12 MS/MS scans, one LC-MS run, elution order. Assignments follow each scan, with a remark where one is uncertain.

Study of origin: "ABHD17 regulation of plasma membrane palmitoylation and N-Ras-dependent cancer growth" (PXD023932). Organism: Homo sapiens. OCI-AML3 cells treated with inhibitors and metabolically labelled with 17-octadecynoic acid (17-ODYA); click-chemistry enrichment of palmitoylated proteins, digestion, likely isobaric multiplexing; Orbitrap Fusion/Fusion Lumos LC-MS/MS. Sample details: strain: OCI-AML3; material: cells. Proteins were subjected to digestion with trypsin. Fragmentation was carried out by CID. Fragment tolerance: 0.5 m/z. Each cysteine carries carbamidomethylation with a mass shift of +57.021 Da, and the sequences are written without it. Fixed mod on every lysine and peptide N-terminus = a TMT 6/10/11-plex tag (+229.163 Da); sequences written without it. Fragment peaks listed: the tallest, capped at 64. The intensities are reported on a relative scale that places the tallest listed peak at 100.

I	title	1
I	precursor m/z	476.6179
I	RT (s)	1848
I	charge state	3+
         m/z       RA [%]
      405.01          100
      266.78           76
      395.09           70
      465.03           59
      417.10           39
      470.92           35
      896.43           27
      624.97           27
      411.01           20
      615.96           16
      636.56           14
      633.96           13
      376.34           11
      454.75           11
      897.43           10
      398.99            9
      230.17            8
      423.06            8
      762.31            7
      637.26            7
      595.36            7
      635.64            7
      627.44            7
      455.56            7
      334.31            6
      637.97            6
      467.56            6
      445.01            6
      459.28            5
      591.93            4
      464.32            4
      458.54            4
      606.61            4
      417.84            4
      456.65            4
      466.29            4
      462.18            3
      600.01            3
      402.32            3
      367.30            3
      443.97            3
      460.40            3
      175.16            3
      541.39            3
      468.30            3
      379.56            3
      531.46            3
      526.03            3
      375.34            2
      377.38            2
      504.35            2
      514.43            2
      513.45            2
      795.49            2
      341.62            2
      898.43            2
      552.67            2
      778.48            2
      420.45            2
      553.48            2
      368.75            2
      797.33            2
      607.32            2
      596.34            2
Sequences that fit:
  HVESVDKR, 0.95
Calculated mass: 1426.8298 Da; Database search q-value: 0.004
Peaks accounted for:
y1 175.16
y2++ 266.78
y5++ 417.10
y7++ 531.46
b1 367.30
b2 466.29
b3 595.36
b6 896.43
b7++ 627.44
parent-H2O+++ 470.92
b3 iso1 596.34
b6 iso1 897.43

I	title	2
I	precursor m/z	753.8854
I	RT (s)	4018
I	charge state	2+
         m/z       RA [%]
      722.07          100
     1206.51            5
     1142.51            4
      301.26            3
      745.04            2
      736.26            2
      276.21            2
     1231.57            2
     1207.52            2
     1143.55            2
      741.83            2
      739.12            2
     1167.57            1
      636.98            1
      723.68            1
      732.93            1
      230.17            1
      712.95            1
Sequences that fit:
  APMAAQGM(+15.99)VETR, 0.30
  APM(+15.99)AAQGMVETR, 0.30
Localization is not certain.
Peaks accounted for for the first candidate:
y2 276.21
y11 1206.51
b1 301.26
b10 1231.57
parent-H2O++ 745.04
y11 iso1 1207.52

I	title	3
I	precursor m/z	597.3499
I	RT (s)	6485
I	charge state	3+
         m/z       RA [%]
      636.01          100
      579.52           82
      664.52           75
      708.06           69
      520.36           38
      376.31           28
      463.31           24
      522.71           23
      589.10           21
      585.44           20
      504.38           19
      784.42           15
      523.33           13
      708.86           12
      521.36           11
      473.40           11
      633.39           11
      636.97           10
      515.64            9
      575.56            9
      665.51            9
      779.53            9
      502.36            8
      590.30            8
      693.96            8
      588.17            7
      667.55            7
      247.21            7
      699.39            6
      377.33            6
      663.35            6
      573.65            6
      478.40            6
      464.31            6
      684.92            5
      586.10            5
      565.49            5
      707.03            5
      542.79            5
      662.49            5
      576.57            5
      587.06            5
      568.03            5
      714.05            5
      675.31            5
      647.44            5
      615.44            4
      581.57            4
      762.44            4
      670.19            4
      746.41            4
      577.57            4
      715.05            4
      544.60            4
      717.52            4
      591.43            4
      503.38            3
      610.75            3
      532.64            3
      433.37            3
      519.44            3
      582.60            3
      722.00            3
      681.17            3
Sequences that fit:
  EESEQIVLIGSK, 0.99
Calculated mass: 1789.0239 Da; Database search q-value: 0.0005
Peaks accounted for:
y1 376.31
y2 463.31
y3 520.36
y4 633.39
b6++ 473.40
b7++ 522.71
b8++ 579.52
b9++ 636.01
b10++ 664.52
b11++ 708.06
y3-H2O 502.36
y4-H2O 615.44
y1 iso1 377.33
y3 iso1 521.36

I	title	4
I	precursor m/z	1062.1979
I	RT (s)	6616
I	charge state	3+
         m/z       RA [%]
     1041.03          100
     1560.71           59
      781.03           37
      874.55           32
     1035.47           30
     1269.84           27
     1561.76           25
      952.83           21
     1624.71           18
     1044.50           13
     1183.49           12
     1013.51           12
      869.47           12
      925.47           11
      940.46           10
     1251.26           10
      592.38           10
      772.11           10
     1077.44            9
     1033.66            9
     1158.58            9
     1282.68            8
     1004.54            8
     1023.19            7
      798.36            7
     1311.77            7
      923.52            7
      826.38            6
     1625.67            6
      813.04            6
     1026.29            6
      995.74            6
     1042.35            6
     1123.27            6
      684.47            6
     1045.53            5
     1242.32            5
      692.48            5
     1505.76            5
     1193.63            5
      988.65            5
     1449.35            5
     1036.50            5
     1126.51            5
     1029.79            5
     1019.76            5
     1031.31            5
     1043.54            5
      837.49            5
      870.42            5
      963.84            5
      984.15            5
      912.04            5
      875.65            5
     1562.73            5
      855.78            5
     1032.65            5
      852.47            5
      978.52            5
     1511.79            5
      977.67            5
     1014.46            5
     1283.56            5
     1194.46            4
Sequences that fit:
  YQM(+15.99)TGVEEVTQIPQEEHAANGPELLR, 0.99
Calculated mass: 3183.5709 Da; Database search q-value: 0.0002
Peaks accounted for:
y6 684.47
y7 798.36
y8 869.47
y9 940.46
y10 1077.44
y14 1560.71
y14++ 781.03
y15++ 837.49
b5 826.38
b8 1183.49
b8++ 592.38
b9 1282.68
b11 1511.79
b12 1624.71
b18++ 1158.58
b20++ 1251.26
b24++ 1449.35
b25++ 1505.76
y9-NH3 923.52
b6 or b14++ 925.47
y8 iso1 870.42
b9 iso1 1283.56
y14 iso1 1561.76
b12 iso1 1625.67

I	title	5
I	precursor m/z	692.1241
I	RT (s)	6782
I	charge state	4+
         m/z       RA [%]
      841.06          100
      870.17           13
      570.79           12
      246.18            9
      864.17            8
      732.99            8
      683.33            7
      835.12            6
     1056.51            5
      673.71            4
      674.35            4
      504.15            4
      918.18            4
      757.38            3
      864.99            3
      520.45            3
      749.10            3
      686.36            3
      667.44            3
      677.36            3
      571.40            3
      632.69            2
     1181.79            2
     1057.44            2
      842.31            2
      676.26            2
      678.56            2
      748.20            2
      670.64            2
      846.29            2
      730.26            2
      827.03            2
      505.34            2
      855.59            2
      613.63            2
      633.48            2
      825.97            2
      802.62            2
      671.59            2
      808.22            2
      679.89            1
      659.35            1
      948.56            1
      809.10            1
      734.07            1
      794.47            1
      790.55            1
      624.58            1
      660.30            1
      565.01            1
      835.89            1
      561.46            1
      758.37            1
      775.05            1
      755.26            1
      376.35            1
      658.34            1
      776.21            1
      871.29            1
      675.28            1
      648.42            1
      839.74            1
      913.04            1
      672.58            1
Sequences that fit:
  NVQDAIADAEQRGEHALKDAR, 0.99
Calculated mass: 2764.4622 Da; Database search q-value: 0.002
Peaks accounted for:
y2 246.18
y7++ 520.45
y13+++ 570.79
y15+++ 632.69
b3 571.40
b4 686.36
b5 757.38
b8 1056.51
b14++ 864.17
b19+++ 841.06
b5 iso1 758.37
b8 iso1 1057.44

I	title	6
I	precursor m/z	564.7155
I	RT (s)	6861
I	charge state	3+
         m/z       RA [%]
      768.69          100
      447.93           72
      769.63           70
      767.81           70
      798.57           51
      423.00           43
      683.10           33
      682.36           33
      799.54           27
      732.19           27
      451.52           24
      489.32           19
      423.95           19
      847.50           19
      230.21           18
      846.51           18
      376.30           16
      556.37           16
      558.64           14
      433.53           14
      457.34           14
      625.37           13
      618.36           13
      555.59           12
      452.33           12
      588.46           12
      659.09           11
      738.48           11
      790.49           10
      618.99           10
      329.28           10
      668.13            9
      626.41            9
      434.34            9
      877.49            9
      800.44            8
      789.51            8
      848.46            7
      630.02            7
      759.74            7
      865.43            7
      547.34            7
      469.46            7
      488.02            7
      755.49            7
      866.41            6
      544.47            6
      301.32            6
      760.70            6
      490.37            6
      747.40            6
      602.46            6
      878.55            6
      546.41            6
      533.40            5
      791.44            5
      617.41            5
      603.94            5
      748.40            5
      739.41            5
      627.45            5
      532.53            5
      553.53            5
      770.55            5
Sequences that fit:
  VGAPALRPLVIK, 0.99
Calculated mass: 1691.1227 Da; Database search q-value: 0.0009
Peaks accounted for:
y1 376.30
y2 489.32
y3 588.46
y5 798.57
y9++ 618.36
y11++ 682.36
b1 329.28
b3 457.34
b5 625.37
b6 738.48
b7++ 447.93
b10++ 602.46
b11++ 659.09
a1 301.32
y2 iso1 490.37
b6 iso1 739.41
y5 iso1 799.54

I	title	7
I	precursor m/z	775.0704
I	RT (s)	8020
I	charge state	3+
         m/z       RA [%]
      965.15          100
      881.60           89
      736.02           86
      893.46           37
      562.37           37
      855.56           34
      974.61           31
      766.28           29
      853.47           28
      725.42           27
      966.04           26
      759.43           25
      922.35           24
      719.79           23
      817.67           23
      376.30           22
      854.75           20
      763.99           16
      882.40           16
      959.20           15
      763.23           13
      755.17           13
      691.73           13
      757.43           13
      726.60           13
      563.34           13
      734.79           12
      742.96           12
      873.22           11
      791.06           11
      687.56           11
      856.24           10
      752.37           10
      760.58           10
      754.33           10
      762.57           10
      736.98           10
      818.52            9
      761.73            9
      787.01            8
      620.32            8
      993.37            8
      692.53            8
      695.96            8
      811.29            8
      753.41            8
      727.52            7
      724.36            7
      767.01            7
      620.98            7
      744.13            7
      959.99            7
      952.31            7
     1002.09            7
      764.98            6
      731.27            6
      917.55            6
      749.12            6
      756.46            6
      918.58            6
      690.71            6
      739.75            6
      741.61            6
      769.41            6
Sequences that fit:
  NVYNSWTYNVQYWK, 0.90
Calculated mass: 2322.1839 Da; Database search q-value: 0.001
Peaks accounted for:
y1 376.30
y2 562.37
y3 725.42
y4 853.47
b6 993.37
b10++ 736.02
b12++ 881.60
b13++ 974.61
b8-H2O++ 620.32
b11-H2O++ 791.06
y2 iso1 563.34
y3 iso1 726.60

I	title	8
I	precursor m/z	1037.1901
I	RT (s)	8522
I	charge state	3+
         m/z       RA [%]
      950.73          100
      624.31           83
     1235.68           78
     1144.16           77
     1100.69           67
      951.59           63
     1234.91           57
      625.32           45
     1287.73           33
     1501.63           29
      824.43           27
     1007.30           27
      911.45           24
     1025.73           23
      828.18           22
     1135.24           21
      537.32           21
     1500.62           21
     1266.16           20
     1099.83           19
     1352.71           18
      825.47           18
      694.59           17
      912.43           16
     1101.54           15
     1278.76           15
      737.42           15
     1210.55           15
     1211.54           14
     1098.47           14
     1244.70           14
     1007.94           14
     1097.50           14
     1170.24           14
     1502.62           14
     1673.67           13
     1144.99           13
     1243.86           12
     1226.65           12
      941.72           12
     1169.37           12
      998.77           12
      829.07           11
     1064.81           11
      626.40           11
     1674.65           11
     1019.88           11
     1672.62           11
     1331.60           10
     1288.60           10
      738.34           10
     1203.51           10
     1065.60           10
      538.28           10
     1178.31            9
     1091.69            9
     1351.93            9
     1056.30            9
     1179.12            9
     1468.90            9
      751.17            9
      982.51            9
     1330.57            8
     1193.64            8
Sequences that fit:
  VLSGQDDEEQGLTAQVLDASSLSFNTR, 0.90
Calculated mass: 3108.5414 Da; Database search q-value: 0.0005
Peaks accounted for:
y4 537.32
y5 624.31
y6 737.42
y7 824.43
y8 911.45
y9 982.51
y10 1097.50
y11 1210.55
b10 1330.57
b12 1500.62
b16++ 950.73
b17++ 1007.30
b18++ 1064.81
b22++ 1243.86
b16-H2O++ 941.72
b21-H2O++ 1178.31
b22-H2O++ 1234.91
y4 iso1 538.28
y5 iso1 625.32
y7 iso1 825.47
y8 iso1 912.43
y11 iso1 1211.54

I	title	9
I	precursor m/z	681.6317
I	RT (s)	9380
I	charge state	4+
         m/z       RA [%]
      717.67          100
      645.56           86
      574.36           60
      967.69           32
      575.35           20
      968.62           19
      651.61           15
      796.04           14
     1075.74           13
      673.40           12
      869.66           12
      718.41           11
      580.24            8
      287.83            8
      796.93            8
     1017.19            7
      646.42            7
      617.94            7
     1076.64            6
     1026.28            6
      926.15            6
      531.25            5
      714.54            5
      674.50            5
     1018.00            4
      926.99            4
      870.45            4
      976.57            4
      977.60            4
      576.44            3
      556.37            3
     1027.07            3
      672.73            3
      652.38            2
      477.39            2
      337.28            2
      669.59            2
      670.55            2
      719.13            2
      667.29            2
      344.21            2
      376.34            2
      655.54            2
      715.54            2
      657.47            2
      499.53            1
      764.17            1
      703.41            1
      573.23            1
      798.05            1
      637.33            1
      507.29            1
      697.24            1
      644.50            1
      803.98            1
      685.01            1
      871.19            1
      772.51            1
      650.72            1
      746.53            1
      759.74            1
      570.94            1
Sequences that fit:
  IAIDHNQMFQYFITVVPTK, 0.99
Calculated mass: 2722.4922 Da; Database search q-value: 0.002
Peaks accounted for:
y2 477.39
y3 574.36
y3++ 287.83
y4 673.40
y4++ 337.28
b10++ 714.54
b11++ 796.04
b12++ 869.66
b13++ 926.15
b14++ 976.57
b15++ 1026.28
b16++ 1075.74
y3-H2O 556.37
b14-H2O++ 967.69
y3 iso1 575.35
y4 iso1 674.50

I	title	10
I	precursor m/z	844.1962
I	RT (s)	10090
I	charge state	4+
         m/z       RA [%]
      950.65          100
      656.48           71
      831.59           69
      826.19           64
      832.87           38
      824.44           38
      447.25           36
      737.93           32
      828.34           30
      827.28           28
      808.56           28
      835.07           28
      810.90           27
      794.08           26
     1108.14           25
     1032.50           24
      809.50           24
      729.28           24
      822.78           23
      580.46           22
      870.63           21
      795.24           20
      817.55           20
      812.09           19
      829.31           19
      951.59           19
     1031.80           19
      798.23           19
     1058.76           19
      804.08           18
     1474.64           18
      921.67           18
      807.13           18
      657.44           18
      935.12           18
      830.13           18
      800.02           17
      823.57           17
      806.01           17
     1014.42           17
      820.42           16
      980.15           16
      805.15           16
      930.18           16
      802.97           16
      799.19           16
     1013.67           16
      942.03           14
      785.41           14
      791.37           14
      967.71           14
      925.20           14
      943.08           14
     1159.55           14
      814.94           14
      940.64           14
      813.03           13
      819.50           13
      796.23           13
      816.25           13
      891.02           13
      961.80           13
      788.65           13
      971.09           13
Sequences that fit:
  FIISMNDNFYPSVTWAVPVSESNVAK, 0.60
Peaks accounted for:
y2 447.25
y9 1159.55
y9++ 580.46
y16++ 950.65
b9++ 656.48
b10 1474.64
b10++ 737.93
b14++ 930.18
b16++ 1058.76
b17++ 1108.14
b13-H2O++ 870.63
b7-H2O or y17++ 1032.50

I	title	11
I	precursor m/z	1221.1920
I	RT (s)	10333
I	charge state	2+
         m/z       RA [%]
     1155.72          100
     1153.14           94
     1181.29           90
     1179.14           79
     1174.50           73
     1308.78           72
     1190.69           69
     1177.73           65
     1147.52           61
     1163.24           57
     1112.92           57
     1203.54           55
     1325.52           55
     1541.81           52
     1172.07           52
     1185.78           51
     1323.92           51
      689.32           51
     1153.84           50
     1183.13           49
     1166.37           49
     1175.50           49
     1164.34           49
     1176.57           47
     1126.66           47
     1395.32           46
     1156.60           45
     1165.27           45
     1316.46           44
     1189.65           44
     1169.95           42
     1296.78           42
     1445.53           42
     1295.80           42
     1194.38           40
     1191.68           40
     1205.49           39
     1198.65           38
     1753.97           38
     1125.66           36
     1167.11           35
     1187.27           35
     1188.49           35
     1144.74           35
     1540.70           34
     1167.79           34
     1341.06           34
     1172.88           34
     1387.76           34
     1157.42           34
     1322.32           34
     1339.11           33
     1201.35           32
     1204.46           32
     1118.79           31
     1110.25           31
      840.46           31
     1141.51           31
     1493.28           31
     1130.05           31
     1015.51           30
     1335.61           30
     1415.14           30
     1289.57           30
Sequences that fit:
  VASSDLVNMGISVVSYTLK, 0.90
Calculated mass: 2440.3653 Da; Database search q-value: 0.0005
Peaks accounted for:
y5 840.46
y8 1125.66
y10 1295.80
y12 1540.70
b5 689.32
b8 1015.51
b10 1203.54
b10 iso1 1204.46
y10 iso1 1296.78

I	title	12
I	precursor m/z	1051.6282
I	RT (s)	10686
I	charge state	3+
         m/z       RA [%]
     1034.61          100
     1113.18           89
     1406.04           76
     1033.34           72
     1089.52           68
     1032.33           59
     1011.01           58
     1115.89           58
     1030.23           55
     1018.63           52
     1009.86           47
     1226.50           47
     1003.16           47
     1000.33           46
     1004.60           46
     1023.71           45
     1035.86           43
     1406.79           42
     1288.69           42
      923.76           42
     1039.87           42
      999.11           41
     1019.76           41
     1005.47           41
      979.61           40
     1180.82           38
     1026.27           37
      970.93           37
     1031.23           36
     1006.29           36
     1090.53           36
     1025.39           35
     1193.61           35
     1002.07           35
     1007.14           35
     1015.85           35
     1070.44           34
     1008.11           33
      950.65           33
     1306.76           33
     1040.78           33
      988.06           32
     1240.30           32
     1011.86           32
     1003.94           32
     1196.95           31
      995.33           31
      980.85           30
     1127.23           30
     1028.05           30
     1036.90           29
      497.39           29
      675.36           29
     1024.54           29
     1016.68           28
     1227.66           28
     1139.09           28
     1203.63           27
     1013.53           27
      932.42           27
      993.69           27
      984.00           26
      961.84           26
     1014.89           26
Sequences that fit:
  LPIQLQALSLPLVVIVHGNQDNNAK, 0.90
Calculated mass: 3151.8487 Da; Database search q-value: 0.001
Peaks accounted for:
y4 675.36
y7 1032.33
y8 1089.52
y9 1226.50
y24++ 1406.04
b7 993.69
b7++ 497.39
b9 1193.61
b10 1306.76
y17-H2O++ 1014.89
y8 iso1 1090.53
y9 iso1 1227.66